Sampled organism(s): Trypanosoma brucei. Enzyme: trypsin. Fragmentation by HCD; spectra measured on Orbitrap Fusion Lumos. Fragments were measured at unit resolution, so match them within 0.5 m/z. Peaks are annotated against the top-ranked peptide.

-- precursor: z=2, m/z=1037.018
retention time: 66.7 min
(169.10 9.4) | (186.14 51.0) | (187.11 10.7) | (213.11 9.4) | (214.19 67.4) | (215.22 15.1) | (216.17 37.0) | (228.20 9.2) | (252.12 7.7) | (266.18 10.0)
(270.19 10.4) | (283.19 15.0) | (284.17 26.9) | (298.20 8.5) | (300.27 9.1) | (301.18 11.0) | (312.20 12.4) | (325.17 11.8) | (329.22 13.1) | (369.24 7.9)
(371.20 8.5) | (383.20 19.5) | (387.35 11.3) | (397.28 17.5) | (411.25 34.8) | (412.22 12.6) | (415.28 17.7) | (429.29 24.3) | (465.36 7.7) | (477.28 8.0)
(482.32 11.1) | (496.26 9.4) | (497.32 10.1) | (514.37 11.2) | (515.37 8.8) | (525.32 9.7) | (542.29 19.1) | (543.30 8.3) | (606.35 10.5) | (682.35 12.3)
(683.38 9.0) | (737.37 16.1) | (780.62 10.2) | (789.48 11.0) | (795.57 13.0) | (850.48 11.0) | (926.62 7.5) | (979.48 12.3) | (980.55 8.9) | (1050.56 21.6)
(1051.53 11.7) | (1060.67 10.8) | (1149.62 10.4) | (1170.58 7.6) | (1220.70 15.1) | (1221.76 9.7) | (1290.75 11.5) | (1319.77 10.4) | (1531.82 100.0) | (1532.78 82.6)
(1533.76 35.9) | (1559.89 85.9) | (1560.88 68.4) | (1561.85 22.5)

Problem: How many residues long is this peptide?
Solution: The peptide has 19 residues.

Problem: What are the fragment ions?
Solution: y4 477.28; y5 606.35; y7 850.48; y8 979.48; y9 1050.56; y10 1149.62; y11 1220.70; y14 1531.82; b2 214.19; b3 301.18; b4 429.29; b5 542.29; b3-18 283.19; b3-17 284.17; b4-18 411.25; b5-17 525.32; a2 186.14; a5 514.37; y6 or b7-17 737.37; y12 or b13-17 1319.77; b5 iso1 543.30; y8 iso1 980.55; y9 iso1 1051.53; y11 iso1 1221.76; y14 iso1 1532.78

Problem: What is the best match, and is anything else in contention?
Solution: NVSQIPDVAVAELMEDTNK 99%

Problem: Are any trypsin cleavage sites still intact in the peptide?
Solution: None present.

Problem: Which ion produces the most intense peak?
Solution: Identity of m/z 1531.82: y14 - the last 14 residues (PDVAVAELMEDTNK), charge 1+.

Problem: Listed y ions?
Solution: y4, y5, y7, y8, y9, y10, y11 and y14.